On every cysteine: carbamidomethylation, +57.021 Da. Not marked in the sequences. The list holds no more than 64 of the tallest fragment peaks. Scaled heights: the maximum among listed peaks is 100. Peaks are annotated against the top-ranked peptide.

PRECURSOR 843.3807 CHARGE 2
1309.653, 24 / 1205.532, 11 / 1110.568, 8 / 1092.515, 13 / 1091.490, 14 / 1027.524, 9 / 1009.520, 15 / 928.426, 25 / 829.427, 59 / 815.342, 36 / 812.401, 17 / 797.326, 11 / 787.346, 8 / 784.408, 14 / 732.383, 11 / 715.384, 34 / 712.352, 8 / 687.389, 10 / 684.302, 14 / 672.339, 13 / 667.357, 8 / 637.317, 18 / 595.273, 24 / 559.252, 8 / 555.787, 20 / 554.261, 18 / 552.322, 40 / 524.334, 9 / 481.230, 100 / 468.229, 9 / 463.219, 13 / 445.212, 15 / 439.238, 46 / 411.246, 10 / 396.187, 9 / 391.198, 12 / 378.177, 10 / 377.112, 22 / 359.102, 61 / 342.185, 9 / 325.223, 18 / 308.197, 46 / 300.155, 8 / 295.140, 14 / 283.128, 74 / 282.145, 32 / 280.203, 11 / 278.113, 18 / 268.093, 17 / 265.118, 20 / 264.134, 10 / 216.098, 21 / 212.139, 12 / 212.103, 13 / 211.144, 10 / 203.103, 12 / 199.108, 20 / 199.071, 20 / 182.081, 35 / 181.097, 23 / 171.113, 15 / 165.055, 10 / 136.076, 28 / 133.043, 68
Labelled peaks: y1 +Y (182.08) | y2 +T (283.13) | y4 +PT (481.23) | y5 +N (595.27) | y11 (1309.65) | b3 +DTC (377.11) | b6 +PPL (684.30) | b7 +M (815.34) | b8 +L (928.43) | b9 +Y (1091.49) | b10 +N (1205.53) | y2-H2O (265.12) | y4-H2O (463.22) | b2-H2O (199.07) | b3-H2O (359.10) | b7-H2O (797.33) | a7 (787.35) | int PTT-H2O (282.15) | int PTT (300.16) | int PPL (308.20) | int PLM (342.19) | int LYN (391.20) | int PPLM (439.24) | int CPPL (468.23) | int PPLML (552.32) | int PPLMLY (715.38) | imm C(cam) (133.04) | imm Y (136.08)
Possible sequences: {"DTCPPLMLYNPTTY": 0.99}
Chemical formula: C75H112N16O24S2
Calculated mass: 1684.7477 Da
Mass error: -0.5 ppm
Intensity explained: 62%
From protein: Epidermal growth factor receptor (EGFR, P00533)
Species: Homo sapiens
Neutral mass: 1684.747 Da

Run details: The sample was taken from Homo sapiens. The sample: material: cells; genotype: EGFR Y998A; treatment: EGF; extract: EGFR immunoprecipitate; method: AP-MS, Q Exactive. Fragmentation was carried out by HCD.